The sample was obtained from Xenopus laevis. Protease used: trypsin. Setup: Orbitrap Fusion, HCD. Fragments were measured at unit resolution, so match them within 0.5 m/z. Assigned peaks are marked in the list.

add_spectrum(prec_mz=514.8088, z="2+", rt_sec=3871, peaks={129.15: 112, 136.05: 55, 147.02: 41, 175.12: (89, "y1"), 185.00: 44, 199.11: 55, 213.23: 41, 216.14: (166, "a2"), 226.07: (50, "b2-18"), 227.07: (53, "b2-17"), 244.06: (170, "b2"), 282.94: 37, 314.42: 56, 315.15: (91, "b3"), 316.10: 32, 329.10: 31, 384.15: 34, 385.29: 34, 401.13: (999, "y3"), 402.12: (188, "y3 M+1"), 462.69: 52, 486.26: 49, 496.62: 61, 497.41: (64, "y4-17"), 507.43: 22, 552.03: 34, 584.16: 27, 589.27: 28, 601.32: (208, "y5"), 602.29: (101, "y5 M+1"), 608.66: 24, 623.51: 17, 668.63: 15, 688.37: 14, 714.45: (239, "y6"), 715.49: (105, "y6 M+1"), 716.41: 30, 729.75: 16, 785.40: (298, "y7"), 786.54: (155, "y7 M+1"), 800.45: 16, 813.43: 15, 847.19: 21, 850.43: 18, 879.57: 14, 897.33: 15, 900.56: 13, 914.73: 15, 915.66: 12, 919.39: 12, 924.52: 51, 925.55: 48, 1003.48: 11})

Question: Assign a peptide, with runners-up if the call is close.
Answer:
- NEALSLLLR [near certain]

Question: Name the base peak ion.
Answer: The ion observed at m/z 401.13 is y3. It represents the last 3 residues (LLR), charge 1+.